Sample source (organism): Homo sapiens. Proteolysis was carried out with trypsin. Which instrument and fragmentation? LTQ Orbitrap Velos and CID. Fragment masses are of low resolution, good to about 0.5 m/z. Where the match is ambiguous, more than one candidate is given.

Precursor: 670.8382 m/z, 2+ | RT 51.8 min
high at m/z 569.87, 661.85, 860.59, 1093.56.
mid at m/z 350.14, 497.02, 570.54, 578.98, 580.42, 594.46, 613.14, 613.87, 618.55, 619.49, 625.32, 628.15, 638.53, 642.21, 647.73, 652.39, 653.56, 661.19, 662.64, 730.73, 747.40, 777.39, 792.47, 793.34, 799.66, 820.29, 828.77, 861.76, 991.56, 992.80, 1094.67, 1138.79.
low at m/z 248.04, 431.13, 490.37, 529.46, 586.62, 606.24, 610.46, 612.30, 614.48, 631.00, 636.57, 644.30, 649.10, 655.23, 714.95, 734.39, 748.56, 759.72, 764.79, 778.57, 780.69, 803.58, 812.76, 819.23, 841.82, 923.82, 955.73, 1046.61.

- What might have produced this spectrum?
  SDFMLEKLETK, 0.99

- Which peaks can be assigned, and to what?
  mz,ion
248.04,y2
490.37,y4
618.55,y5
747.40,y6
860.59,y7
991.56,y8
1138.79,y9
569.87,y9^2
350.14,b3
594.46,b5
1093.56,b9
661.85,precursor-H2O^2
748.56,y6+i
861.76,y7+i
1094.67,b9+i

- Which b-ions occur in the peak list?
  b3, b5 and b9.

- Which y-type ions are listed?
  y2, y4, y5, y6, y7, y8 and y9.